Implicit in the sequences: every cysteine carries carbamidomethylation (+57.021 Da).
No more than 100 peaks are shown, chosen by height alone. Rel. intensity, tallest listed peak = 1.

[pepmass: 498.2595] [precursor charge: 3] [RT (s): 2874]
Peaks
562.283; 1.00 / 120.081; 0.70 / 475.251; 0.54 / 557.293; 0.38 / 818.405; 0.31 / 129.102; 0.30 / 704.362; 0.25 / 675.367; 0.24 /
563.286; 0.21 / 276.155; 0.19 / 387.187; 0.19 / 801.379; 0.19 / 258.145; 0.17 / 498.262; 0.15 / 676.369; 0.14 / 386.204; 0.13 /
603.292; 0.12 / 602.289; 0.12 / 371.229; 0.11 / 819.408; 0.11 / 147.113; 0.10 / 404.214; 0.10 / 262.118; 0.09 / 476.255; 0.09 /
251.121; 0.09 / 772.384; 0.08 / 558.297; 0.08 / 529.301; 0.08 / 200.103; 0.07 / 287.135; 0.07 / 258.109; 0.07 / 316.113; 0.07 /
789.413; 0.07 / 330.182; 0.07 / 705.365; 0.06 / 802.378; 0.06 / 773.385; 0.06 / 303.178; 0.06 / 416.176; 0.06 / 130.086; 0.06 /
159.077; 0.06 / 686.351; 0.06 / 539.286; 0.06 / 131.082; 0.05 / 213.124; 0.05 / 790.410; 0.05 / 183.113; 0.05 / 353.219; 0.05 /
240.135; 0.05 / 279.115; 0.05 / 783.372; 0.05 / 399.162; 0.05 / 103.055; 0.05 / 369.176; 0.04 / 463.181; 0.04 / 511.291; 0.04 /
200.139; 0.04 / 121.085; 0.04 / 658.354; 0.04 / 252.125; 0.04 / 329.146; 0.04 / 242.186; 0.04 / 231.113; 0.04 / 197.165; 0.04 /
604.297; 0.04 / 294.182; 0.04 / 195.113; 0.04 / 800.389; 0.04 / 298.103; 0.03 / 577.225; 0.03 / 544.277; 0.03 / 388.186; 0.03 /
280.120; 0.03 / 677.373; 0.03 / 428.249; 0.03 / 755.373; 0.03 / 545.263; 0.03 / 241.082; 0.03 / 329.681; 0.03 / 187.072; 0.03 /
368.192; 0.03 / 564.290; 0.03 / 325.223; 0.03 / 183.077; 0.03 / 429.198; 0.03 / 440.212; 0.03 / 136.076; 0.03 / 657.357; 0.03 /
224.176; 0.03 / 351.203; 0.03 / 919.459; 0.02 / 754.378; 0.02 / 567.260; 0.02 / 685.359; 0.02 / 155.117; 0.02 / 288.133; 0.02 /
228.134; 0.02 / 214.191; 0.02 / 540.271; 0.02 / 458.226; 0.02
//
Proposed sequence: KIEGEFNLSAQEK
Confidence: 99%
Chemical formula: C65H105N17O23
Calculated monoisotopic mass: 1491.7569 Da
Precursor error: -0.2 ppm
Explained intensity: 82%
Bonds covered: 11 of 12
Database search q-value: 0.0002
Source protein: Exo-1,4-beta glucosidase (PBR_0352, D8DY03)
Protein positions: 496-508
Measured neutral mass: 1491.757 Da
Order not fixed by the main ion series: K1-I2
Ions assigned: y1 (147.113), y2 (276.155), y3 (404.214), y4 (475.251), y5 (562.283), y6 (675.367), y7 (789.413), b2 (242.186), b3 (371.229), b4 (428.249), b5 (557.293), b6 (704.362), b7 (818.405), y1-H2O (129.102), y1-NH3 (130.086), y2-H2O (258.145), y3-H2O (386.204), y3-NH3 (387.187), y4-NH3 (458.226), y5-H2O (544.277), y6-H2O (657.357), y7-NH3 (772.384), y8-NH3 (919.459), b2-H2O (224.176), b3-H2O (353.219), b5-H2O (539.286), b5-NH3 (540.271), b6-H2O (686.351), b7-H2O (800.389), b7-NH3 (801.379), a2 (214.191), a5 (529.301), a6 (676.369), a7 (790.410), p³⁺ (498.262), internal SA-CO (131.082), internal SA (159.077), internal EG (187.072), internal AQ (200.103), internal NL-CO (200.139), internal NL (228.134), internal QE (258.109), internal FN (262.118), internal SAQ (287.135), internal EGE-H2O (298.103), internal EGE (316.113), internal AQE (329.146), internal SAQE (416.176), internal IEGE (429.198), internal EGEF (463.181), imm(F) (120.081), imm(F) isotope (121.085), y4 isotope (476.255), b5 isotope (558.297), y5 isotope (563.286), y5 2nd isotope (564.290), a6 isotope (677.373), b6 isotope (705.365), y7-NH3 isotope (773.385), b7-NH3 isotope (802.378), b7 isotope (819.408)

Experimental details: Organism: Segatella baroniae B14. The sample: strain: B14; material: cells; medium: M2-B. Protein cleavage by trypsin. Spectra from Q Exactive HF, fragmentation method HCD.